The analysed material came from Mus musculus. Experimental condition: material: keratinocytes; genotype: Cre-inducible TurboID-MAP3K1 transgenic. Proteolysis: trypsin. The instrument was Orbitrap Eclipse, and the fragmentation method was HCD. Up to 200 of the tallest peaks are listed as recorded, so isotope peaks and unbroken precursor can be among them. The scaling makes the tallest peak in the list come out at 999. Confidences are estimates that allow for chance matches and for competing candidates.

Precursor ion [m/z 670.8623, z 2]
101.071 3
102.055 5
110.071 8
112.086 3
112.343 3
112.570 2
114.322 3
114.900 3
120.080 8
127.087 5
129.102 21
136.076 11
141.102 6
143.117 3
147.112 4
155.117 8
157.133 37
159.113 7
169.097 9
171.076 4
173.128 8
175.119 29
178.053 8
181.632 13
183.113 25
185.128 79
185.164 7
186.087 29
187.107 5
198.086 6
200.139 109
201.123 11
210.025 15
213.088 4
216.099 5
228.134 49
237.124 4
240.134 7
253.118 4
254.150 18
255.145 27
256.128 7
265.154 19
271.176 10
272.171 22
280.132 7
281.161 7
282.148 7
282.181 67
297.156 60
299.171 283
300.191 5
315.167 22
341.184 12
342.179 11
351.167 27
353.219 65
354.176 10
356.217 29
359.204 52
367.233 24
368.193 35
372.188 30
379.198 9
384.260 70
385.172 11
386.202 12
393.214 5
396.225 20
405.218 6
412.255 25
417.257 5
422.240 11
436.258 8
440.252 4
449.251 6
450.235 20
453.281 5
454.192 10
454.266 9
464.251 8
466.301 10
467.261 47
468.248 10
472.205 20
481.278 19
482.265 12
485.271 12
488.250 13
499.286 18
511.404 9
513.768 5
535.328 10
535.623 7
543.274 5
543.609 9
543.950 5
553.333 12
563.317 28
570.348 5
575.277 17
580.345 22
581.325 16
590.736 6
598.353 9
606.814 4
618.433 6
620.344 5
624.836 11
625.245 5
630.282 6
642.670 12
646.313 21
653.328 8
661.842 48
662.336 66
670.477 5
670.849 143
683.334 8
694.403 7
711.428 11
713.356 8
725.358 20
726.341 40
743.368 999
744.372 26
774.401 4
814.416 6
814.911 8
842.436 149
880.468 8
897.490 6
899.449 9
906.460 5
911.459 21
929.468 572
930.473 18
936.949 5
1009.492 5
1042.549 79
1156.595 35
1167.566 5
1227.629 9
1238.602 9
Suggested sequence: LANISVPASESPR (99%)
PTMs: none; Chemical formula: C57H97N17O20; Error: +0.3 ppm; Bonds covered: 12 of 12; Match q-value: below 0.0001; Species: Mus musculus; Neutral mass: 1339.710 Da; Order taken from the database: none
Fragment assignments: E immonium (102.055); R-NH3 immonium (112.086); PA-CO internal (141.102); a2 (157.133); SV-CO internal (159.113); PA internal (169.097); IS-CO internal (173.128); y1 (175.119); IS-H2O internal (183.113); b2 (185.128); AN internal (186.087); SV internal (187.107); NI-CO internal (200.139); IS internal (201.123); NI internal (228.134); y2-NH3 (255.145); PAS internal (256.128); a3 (271.176); y2 (272.171); b3-H2O (281.161); ISV-H2O internal (282.181); NIS-H2O internal (297.156); b3 (299.171); ISV internal (300.191); NIS internal (315.167); y3-NH3 (342.179); y3 (359.204); y7++ (372.188); a4 (384.260); PASE internal (385.172); ANIS internal (386.202); b4 (412.255); PASES internal (472.205); b5-H2O (481.278); b5-NH3 (482.265); y4 (488.250); b5 (499.286); y5 (575.277); b6-H2O (580.345); b6-NH3 (581.325); b6 (598.353); y6 (646.313); y7-H2O (725.358); y7-NH3 (726.341); y7 (743.368); y7 isotope (744.372); y8 (842.436); y9-H2O (911.459); y9 (929.468); y9 isotope (930.473); y10 (1042.549); y11 (1156.595); y12 (1227.629)